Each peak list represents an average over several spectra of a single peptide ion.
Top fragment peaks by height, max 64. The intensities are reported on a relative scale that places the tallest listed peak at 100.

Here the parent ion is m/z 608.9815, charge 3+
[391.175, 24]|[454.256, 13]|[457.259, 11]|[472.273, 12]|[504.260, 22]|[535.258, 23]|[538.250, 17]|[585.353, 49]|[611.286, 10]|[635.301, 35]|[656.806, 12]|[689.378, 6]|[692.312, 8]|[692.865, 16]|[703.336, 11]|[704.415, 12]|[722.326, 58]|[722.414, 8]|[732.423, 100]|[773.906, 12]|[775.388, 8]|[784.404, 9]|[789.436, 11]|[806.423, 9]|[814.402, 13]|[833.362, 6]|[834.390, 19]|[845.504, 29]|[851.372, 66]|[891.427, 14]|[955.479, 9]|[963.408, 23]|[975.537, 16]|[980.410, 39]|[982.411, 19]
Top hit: KLETLFLEESMIDEK (99%)
Mods: none
Chemical formula: C81H133N17O28S
Calculated mass: 1823.9227 Da
Explained intensity: 65%
Cleavages seen: 10 of 14
Order not shown by the fragments: K1-T4, E14-K15
What each peak is:
m/z 391.175: y3
m/z 504.260: y4
m/z 635.301: y5
m/z 722.326: y6
m/z 851.372: y7
m/z 980.410: y8
m/z 472.273: b4
m/z 585.353: b5
m/z 732.423: b6
m/z 845.504: b7
m/z 775.388: b13++
m/z 833.362: y7-H2O
m/z 538.250: y9-H2O++
m/z 454.256: b4-H2O
m/z 457.259: int LETL

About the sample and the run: Taxon: Zea mays. The technique used to fragment the peptides was CID.